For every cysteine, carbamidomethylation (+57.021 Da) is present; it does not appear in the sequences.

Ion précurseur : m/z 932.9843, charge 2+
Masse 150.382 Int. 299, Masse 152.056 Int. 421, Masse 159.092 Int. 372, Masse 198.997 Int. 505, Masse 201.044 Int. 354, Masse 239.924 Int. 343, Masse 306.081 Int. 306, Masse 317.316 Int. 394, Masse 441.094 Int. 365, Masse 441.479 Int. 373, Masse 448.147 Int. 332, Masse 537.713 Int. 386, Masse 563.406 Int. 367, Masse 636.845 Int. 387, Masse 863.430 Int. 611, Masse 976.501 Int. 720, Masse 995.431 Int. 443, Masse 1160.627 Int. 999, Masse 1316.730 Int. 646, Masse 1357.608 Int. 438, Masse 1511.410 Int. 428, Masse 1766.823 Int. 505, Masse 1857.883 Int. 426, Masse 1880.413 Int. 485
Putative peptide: YAWQGVALLPFVDETR
Confidence: 0.90
Modified residues: none
Molecular formula: C88H129N21O24
Error: +1.1 ppm
Share of listed intensity explained: 31%
From protein: 5'-3' exoribonuclease 2 homolog (xrn-2, Q9U299)
Taxon: Caenorhabditis elegans
Measured neutral mass: 1863.954 Da
Order taken from the database: Y1-Q4, G5-V6, A7-L8, P10-R16
Fragment matches:
imm. W 159.092
y7 863.430
y8 976.501
y10 1160.627
y12 1316.730

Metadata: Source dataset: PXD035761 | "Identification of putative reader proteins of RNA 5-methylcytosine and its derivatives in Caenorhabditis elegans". Sampled organism(s): Caenorhabditis elegans. Sample details: material: whole worm lysate, RNA bait pulldown; time: gravid adult; medium: NGM plates with E. coli HB101. Protein digestion was performed with trypsin. MS instrument: Q Exactive. Where isotope peaks gave a fragment's charge, it was converted to its singly charged m/z.